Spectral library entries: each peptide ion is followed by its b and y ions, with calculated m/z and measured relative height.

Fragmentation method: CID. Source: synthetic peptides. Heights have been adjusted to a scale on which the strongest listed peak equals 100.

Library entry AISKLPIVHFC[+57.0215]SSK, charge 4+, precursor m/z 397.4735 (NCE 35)
185.1284 | 4 (b2)
358.8515 | 5 (y9+++)
432.7053 | 3 (y7++)
468.2552 | 100 (y12+++)
489.2473 | 2 (y8++)
505.9499 | 6 (y13+++)
537.7737 | 6 (y9++)
594.3157 | 3 (y10++)

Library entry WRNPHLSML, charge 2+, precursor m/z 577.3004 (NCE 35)
263.1424 | 8 (y2)
343.1877 | 18 (b2)
346.1748 | 14 (b5++)
350.1744 | 6 (y3)
402.7168 | 40 (b6++)
446.2328 | 100 (b7++)
457.2306 | 11 (b3)
463.2585 | 7 (y4)
484.2607 | 4 (y8++)
511.7531 | 67 (b8++)
554.2834 | 15 (b4)
600.3174 | 5 (y5)
691.3423 | 35 (b5)
697.3702 | 8 (y6)
804.4264 | 40 (b6)
811.4131 | 4 (y7)
891.4584 | 9 (b7)

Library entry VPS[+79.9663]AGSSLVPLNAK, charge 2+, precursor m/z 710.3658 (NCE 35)
332.1928 | 3 (y3)
364.1268 | 3 (b3)
435.1639 | 1 (b4)
445.2769 | 2 (y4)
492.1854 | 2 (b5)
493.2875 | 1 (y10++)
542.3297 | 100 (y5)
579.2174 | 2 (b6)
612.3052 | 18 (y12++)
641.3981 | 17 (y6)
660.8316 | 99 (y13++)
666.2495 | 3 (b7)
754.4822 | 7 (y7)
779.3335 | 2 (b8)
841.5142 | 9 (y8)
878.4019 | 17 (b9)
928.5462 | 8 (y9)
985.5677 | 8 (y10)
1056.6047 | 4 (y11)
1088.5387 | 2 (b11)
1202.5817 | 1 (b12)
1223.6031 | 3 (y12)
1273.6188 | 1 (b13)

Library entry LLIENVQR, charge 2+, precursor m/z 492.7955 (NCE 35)
175.1190 | 5 (y1)
227.1754 | 43 (b2)
303.1775 | 12 (y2)
340.2595 | 10 (b3)
379.7114 | 36 (y6++)
402.2459 | 6 (y3)
436.2534 | 13 (y7++)
469.3021 | 12 (b4)
516.2889 | 20 (y4)
583.3450 | 2 (b5)
645.3315 | 46 (y5)
682.4134 | 5 (b6)
758.4155 | 100 (y6)
810.4720 | 6 (b7)
871.4996 | 3 (y7)